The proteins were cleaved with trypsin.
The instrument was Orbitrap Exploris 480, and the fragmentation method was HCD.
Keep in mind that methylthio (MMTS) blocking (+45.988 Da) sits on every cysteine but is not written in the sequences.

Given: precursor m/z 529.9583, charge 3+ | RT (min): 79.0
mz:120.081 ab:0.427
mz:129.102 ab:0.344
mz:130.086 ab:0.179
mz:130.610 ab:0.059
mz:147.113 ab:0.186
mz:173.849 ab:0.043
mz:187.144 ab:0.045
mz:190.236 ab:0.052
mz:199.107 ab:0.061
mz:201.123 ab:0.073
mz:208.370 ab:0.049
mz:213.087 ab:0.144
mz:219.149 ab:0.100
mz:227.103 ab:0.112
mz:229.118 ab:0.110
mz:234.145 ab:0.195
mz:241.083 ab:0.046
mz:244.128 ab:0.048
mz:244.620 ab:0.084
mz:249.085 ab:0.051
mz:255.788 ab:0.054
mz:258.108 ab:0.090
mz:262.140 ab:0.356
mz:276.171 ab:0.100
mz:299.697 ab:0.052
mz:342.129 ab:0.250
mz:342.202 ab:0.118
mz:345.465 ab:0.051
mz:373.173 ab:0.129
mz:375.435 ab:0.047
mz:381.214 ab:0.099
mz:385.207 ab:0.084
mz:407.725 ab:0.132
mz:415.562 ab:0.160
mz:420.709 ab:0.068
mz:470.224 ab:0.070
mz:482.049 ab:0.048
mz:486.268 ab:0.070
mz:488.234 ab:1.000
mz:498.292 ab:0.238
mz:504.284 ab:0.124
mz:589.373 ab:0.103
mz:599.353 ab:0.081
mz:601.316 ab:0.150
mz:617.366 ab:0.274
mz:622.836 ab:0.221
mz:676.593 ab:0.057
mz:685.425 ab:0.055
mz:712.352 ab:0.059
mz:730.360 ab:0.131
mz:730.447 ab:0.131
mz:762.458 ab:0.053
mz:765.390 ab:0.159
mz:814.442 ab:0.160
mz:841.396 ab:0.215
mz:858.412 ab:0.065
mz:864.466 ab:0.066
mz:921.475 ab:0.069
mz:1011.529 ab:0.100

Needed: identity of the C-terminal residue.
The residue is lysine (K).

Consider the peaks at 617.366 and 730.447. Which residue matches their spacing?
The match is leucine or isoleucine (L/I): gap 113.081, residue mass 113.084.

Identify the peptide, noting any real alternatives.
1. FKVEIIQELPEDK [99%]

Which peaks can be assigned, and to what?
120.081 immonium F | 129.102 y1-H2O | 130.086 y1-NH3 | 147.113 y1 | 199.107 internal PE-CO | 201.123 internal VE-CO | 227.103 internal PE | 229.118 internal VE | 244.128 y2-H2O | 244.620 y4(2+) | 258.108 internal QE | 262.140 y2 | 276.171 b2 | 342.129 internal PED | 342.202 internal VEI | 373.173 y3-H2O | 420.709 y7-H2O(2+) | 470.224 y4-H2O | 486.268 b4-H2O | 488.234 y4 | 504.284 b4 | 589.373 a5 | 599.353 b10(2+) | 601.316 y5 | 617.366 b5 | 712.352 y6-H2O | 730.360 y6 | 730.447 b6 | 841.396 y7-NH3 | 858.412 y7

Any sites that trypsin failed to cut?
The peptide has 1, after K2.

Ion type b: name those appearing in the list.
b2, b4, b5, b6 and b10.

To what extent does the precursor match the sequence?
-1.6 ppm, based on a calculated m/z of 529.9591.